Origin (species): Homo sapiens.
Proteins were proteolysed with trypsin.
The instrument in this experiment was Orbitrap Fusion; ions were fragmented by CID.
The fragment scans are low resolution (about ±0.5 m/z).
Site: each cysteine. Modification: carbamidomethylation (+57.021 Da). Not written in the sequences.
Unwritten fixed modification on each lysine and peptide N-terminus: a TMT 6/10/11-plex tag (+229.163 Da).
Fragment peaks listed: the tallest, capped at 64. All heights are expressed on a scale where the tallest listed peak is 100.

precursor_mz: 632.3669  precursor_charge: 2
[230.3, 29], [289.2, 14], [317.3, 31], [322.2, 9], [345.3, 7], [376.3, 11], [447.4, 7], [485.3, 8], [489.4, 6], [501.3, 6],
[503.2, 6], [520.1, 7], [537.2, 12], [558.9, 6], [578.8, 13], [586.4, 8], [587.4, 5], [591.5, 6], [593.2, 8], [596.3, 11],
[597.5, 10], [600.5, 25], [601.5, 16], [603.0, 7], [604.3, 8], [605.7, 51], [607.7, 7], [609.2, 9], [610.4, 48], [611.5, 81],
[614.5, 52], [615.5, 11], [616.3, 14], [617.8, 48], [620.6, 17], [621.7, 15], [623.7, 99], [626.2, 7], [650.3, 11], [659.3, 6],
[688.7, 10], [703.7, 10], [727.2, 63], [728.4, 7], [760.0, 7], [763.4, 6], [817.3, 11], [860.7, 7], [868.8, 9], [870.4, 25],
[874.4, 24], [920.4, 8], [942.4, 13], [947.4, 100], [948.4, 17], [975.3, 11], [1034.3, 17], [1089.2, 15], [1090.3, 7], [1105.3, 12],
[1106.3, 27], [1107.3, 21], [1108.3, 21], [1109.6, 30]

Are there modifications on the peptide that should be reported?
None.

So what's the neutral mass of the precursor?
1262.719 Da. Working: subtract the proton mass 1.00728 from the m/z, then multiply by 2.

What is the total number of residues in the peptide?
Length: 9 residues.

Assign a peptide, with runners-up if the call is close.
SPSLIFTNR (0.99)

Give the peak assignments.
537.2 y4
650.3 y5
763.4 y6
947.4 y8
317.3 b1
501.3 b3
614.5 b4
727.2 b5
874.4 b6
975.3 b7
520.1 y4-NH3
596.3 b4-H2O
289.2 y2 or a1
623.7 precursor-H2O²⁺
615.5 b4+i
728.4 b5+i
948.4 y8+i

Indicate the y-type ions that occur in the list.
y4, y5, y6 and y8.